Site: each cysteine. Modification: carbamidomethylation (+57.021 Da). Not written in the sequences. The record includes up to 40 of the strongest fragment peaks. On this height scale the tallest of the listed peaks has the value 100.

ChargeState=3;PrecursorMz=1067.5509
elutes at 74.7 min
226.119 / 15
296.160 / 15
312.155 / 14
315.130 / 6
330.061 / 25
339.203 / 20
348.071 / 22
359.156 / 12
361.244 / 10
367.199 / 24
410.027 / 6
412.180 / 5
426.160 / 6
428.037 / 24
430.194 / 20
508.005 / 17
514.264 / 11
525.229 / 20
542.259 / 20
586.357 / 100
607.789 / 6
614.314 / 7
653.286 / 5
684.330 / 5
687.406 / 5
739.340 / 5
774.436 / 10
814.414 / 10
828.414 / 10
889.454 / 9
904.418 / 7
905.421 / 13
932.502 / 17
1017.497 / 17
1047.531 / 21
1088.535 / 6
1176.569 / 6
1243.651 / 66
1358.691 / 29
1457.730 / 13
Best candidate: QADQVQSFIASGVDAIIVDPVDSASTPQLTK - 0.90
Formula: C139H226N36O50 | Monoisotopic mass: 3199.6249 Da | Error: +1.9 ppm | Order not shown by the fragments: Q1-D3, Q4-V5, Q6-F8, S11-I17, P20-V21, S23-A24, P27-Q28, L29-K31
Labelled peaks: 586.357 (y5) | 1243.651 (y12) | 1358.691 (y13) | 1047.531 (y10) | 525.229 (b5-NH3) | 339.203 (PQL internal) | 542.259 (b5) | 932.502 (y9) | 1017.497 (b9) | 226.119 (PQ internal) | 312.155 (VDP internal) | 1457.730 (y14) | 359.156 (SGVD internal) | 514.264 (a5) | 361.244 (y3) | 774.436 (y7) | 904.418 (b8) | 426.160 (b4-NH3) | 315.130 (b3) | 1088.535 (b10) | 687.406 (y6) | 653.286 (b6-NH3) | 739.340 (b7-H2O)

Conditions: Proteins were digested with trypsin.